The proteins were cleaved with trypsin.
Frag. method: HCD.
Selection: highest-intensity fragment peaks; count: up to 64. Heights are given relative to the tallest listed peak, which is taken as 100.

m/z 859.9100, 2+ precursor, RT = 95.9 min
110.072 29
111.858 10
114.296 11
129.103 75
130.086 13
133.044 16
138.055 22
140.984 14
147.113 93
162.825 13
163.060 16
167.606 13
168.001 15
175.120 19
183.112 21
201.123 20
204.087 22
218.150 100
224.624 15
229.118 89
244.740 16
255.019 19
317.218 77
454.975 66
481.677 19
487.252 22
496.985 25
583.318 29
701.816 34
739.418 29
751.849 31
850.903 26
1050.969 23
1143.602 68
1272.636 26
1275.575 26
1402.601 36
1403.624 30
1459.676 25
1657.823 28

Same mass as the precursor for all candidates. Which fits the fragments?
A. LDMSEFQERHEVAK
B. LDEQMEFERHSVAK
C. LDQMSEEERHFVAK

LDMSEFQERHEVAK, choice A. Totals of matched b and y ions: 10 for A, 6 for B and 6 for C.

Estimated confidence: 0.99
Labelled peaks:
ion	m/z
imm(H)	110.072
y1-H2O	129.103
y1-NH3	130.086
y1	147.113
a2	201.123
y2	218.150
b2	229.118
y3	317.218
y5	583.318
b11++	701.816
y6	739.418
prec-H2O++	850.903
y9	1143.602
y10	1272.636
b11	1402.601